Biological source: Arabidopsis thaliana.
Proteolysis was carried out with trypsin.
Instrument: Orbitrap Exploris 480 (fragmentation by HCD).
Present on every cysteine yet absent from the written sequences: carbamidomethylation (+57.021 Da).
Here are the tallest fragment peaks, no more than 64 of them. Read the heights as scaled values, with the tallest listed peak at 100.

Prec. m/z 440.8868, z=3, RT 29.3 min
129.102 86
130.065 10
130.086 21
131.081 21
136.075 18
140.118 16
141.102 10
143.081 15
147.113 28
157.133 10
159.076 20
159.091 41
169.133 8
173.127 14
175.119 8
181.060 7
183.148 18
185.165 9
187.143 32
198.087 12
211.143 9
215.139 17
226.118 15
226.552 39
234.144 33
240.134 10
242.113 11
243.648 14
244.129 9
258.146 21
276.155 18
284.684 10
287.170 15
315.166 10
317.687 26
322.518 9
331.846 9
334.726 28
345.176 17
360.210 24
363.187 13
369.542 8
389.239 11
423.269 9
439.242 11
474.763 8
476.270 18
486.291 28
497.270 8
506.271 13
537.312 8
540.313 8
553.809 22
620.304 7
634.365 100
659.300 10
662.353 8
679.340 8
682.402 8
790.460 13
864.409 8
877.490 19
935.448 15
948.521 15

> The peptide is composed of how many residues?
Number of residues: 12.

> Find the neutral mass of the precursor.
1319.639 Da, which is the difference m/z − 1.00728 multiplied by 3.

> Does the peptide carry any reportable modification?
The answer is no.

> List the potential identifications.
AADKASDWLESK [very high]

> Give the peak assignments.
m/z 129.102: y1-18
m/z 130.086: y1-17
m/z 143.081: b2
m/z 147.113: y1
m/z 159.091: immonium W
m/z 234.144: y2
m/z 287.170: KAS internal
m/z 315.166: ADK internal
m/z 345.176: y3-18
m/z 363.187: y3
m/z 476.270: y4
m/z 659.300: b7
m/z 662.353: y5
m/z 864.409: y7
m/z 935.448: y8

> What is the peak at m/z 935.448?
m/z 935.448 = y8; the last 8 residues (ASDWLESK), charge 1+.

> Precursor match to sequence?
theoretical_mz=440.8859; error=+2.1 ppm.

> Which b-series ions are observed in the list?
b2 and b7.

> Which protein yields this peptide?
GPI mannosyltransferase I (AT9943_LOCUS19758, A0A7G2FE76), residues 179 to 190; number of other genes with the same peptide: 4.